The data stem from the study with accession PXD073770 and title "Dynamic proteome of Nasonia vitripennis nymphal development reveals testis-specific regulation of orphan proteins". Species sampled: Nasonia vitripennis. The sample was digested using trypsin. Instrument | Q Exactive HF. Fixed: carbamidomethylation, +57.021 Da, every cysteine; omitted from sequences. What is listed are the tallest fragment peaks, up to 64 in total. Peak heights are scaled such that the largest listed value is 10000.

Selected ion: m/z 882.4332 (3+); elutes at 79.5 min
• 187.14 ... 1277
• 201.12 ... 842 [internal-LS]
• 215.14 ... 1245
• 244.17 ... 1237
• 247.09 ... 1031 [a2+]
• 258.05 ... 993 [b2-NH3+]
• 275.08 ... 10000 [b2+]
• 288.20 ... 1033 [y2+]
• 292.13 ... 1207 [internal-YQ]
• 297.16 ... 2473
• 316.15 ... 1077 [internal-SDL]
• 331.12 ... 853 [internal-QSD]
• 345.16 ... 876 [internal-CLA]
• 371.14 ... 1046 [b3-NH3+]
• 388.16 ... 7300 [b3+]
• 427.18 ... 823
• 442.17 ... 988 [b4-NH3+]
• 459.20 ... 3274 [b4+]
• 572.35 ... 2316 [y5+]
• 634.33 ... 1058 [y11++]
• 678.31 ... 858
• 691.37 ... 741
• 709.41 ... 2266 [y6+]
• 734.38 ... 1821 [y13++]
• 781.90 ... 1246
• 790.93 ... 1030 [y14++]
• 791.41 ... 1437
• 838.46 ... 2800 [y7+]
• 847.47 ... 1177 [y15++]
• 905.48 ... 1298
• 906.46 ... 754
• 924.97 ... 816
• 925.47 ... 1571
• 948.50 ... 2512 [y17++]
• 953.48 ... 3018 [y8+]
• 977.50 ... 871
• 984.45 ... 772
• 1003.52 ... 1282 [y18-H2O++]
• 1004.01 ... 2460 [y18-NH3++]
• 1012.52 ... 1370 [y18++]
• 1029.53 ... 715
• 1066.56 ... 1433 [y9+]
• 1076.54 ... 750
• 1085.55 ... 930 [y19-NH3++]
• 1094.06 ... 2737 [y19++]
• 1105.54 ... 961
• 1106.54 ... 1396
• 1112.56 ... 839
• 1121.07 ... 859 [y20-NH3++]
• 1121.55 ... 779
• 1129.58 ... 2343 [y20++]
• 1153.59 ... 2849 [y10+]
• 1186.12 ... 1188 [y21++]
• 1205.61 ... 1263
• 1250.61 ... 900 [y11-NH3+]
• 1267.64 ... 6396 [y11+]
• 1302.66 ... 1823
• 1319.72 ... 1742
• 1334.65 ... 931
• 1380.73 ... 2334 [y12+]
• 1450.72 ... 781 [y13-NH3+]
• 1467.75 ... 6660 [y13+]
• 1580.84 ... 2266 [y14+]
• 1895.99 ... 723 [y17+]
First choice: NCLAYQSDLLSINSLDEHGNILR (fairly confident)
Monoisotopic mass: 2644.2915 Da
Precursor error: -5.2 ppm
Bonds covered: 17 of 22
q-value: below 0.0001
Protein match: Contactin (A0A7M7Q6K3)
Location: 58-80
Protein's organism: Nasonia vitripennis
Measured neutral mass: 2644.278 Da